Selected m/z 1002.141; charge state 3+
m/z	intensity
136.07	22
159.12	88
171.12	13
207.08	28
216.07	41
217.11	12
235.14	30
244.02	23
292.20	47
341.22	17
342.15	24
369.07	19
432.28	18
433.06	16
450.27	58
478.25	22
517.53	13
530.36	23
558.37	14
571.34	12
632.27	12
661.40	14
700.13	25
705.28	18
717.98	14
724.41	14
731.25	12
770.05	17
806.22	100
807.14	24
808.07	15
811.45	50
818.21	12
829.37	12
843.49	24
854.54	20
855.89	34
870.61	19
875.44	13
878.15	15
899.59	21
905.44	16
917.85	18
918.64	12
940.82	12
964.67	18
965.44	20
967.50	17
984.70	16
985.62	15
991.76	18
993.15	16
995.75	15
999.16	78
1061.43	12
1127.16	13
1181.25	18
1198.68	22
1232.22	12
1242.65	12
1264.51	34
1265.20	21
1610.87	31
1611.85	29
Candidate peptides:
#1 AYGWPEDSEFLVPDGVYDTFADGIGKR	90%
Monoisotopic mass: 3003.3927 Da; Explained intensity: 42%; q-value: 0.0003; From protein: Transketolase (tkt, A0AAX3WE77); Residues: 297-323; Order not fixed by the main ion series: A1-Y2, P5-L11, P13-D14, G15-V16, Y17-D18, F20-D22, G23-R27
Peak annotations:
136.07	22	Imm-Y
159.12	88	Imm-W
171.12	13	unknown
207.08	28	a2+
216.07	41	unknown
217.11	12	unknown
235.14	30	b2+
244.02	23	unknown
292.20	47	b3+
341.22	17	unknown
342.15	24	unknown
369.07	19	unknown
432.28	18	y8++
433.06	16	unknown
450.27	58	a4+
478.25	22	b4+
517.53	13	unknown
530.36	23	y5+
558.37	14	unknown
571.34	12	unknown
632.27	12	unknown
661.40	14	unknown
700.13	25	y13++
705.28	18	unknown
717.98	14	unknown
724.41	14	unknown
731.25	12	unknown
770.05	17	unknown
806.22	100	y15++
807.14	24	unknown
808.07	15	unknown
811.45	50	unknown
818.21	12	unknown
829.37	12	unknown
843.49	24	unknown
854.54	20	unknown
855.89	34	y16++
870.61	19	unknown
875.44	13	unknown
878.15	15	unknown
899.59	21	unknown
905.44	16	y24+++
917.85	18	unknown
918.64	12	unknown
940.82	12	unknown
964.67	18	y9+
965.44	20	unknown
967.50	17	unknown
984.70	16	unknown
985.62	15	unknown
991.76	18	unknown
993.15	16	unknown
995.75	15	unknown
999.16	78	unknown
1061.43	12	unknown
1127.16	13	unknown
1181.25	18	unknown
1198.68	22	unknown
1232.22	12	unknown
1242.65	12	y11+
1264.51	34	y23++
1265.20	21	unknown
1610.87	31	y15+
1611.85	29	y15+ isotope

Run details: The sample was taken from Methylorubrum extorquens PA1. Conditions of this sample: strain: PA1; material: bacterial cells. Digested with trypsin. Instrument = Orbitrap Fusion; fragmentation = HCD. Fragment masses are of low resolution, good to about 0.5 m/z.